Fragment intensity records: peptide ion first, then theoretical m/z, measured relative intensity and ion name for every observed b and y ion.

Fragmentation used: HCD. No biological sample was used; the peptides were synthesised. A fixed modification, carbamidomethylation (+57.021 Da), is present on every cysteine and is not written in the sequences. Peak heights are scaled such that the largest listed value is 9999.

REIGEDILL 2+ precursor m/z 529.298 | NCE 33
x=132.10 y=1350 y(1)
x=245.19 y=1296 y(2)
x=286.15 y=72 b(2)
x=293.15 y=55 b(5)^2
x=350.67 y=109 b(6)^2
x=399.24 y=236 b(3)
x=407.21 y=12 b(7)^2
x=456.26 y=124 b(4)
x=585.30 y=385 b(5)
x=700.33 y=9999 b(6)
x=813.41 y=5517 b(7)
x=926.49 y=1241 b(8)

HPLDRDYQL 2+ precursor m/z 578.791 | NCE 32
x=132.10 y=437 y(1)
x=235.12 y=2242 b(2)
x=510.26 y=802 y(8)^2
x=513.24 y=1579 b(8)^2
x=694.35 y=984 y(5)
x=809.38 y=939 y(6)
x=922.46 y=2512 y(7)
x=1019.52 y=9999 y(8)

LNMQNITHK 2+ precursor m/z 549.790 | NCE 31
x=147.11 y=1720 y(1)
x=228.13 y=9999 b(2)
x=284.17 y=3005 y(2)
x=359.17 y=1510 b(3)
x=370.71 y=238 y(6)^2
x=385.22 y=3989 y(3)
x=436.23 y=3513 y(7)^2
x=487.23 y=448 b(4)
x=493.25 y=4895 y(8)^2
x=498.30 y=1427 y(4)
x=601.28 y=466 b(5)
x=612.35 y=5292 y(5)
x=714.36 y=219 b(6)
x=740.40 y=4848 y(6)
x=815.41 y=141 b(7)
x=871.45 y=9838 y(7)
x=952.47 y=417 b(8)
x=985.49 y=3532 y(8)

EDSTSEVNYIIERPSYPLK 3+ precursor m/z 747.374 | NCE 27
x=147.11 y=804 y(1)
x=245.08 y=1600 b(2)
x=260.20 y=113 y(2)
x=332.11 y=486 b(3)
x=357.25 y=1953 y(3)
x=430.75 y=115 y(7)^2
x=495.27 y=186 y(8)^2
x=520.31 y=131 y(4)
x=551.82 y=1057 y(9)^2
x=608.36 y=1279 y(10)^2
x=689.89 y=1482 y(11)^2
x=704.40 y=757 y(6)
x=746.91 y=5624 y(12)^2
x=796.45 y=7529 y(13)^2
x=860.50 y=649 y(7)
x=860.97 y=5493 y(14)^2
x=904.48 y=9999 y(15)^2
x=955.01 y=2654 y(16)^2
x=989.54 y=1130 y(8)
x=998.52 y=3205 y(17)^2
x=1056.04 y=440 y(18)^2
x=1102.63 y=1655 y(9)
x=1215.71 y=886 y(10)
x=1378.77 y=287 y(11)
x=1492.82 y=276 y(12)

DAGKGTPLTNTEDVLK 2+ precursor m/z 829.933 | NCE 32
x=147.11 y=1587 y(1)
x=187.07 y=750 b(2)
x=244.09 y=363 b(3)
x=260.20 y=1950 y(2)
x=359.27 y=944 y(3)
x=372.19 y=792 b(4)
x=429.21 y=1355 b(5)
x=460.24 y=233 y(8)^2
x=474.29 y=857 y(4)
x=528.77 y=232 b(11)^2
x=530.26 y=4116 b(6)
x=565.31 y=249 y(10)^2
x=603.33 y=347 y(5)
x=615.83 y=66 y(11)^2
x=627.31 y=108 b(7)
x=650.80 y=458 b(13)^2
x=700.34 y=85 b(14)^2
x=704.38 y=666 y(6)
x=708.39 y=924 y(13)^2
x=736.90 y=1033 y(14)^2
x=740.39 y=474 b(8)
x=772.42 y=932 y(15)^2
x=818.43 y=869 y(7)
x=841.44 y=352 b(9)
x=919.47 y=1598 y(8)
x=1032.56 y=521 y(9)
x=1129.61 y=9999 y(10)
x=1185.57 y=187 b(12)
x=1230.66 y=1240 y(11)
x=1287.68 y=4006 y(12)
x=1300.60 y=1117 b(13)
x=1399.67 y=445 b(14)
x=1472.80 y=81 y(14)
x=1512.75 y=191 b(15)